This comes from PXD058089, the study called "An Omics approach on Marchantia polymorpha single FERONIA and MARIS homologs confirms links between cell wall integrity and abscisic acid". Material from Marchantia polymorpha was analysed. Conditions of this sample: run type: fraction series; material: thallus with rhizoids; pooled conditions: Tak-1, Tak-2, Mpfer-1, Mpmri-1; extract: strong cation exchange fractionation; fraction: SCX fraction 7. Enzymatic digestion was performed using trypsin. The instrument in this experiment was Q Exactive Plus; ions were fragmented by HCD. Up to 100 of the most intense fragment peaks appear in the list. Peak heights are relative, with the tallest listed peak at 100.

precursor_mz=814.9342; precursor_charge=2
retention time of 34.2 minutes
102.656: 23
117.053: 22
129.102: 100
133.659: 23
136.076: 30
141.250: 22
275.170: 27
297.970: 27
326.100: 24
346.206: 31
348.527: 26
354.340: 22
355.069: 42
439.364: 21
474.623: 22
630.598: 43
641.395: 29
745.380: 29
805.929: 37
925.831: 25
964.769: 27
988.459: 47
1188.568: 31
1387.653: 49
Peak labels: 275.170 y3 | 346.206 y4 | 745.380 y8 | 988.459 y10 | 641.395 b6 | 129.102 y1-H2O | 805.929 prec-H2O++
Best candidate: KIAQTVQDNVGEAGAK 90%
Molecular formula: C68H117N21O25; Bond coverage: 4 of 15; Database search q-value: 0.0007; Measured neutral mass: 1627.854 Da; Order taken from the database: K1-V6, Q7-D8, N9-E12, G14-K16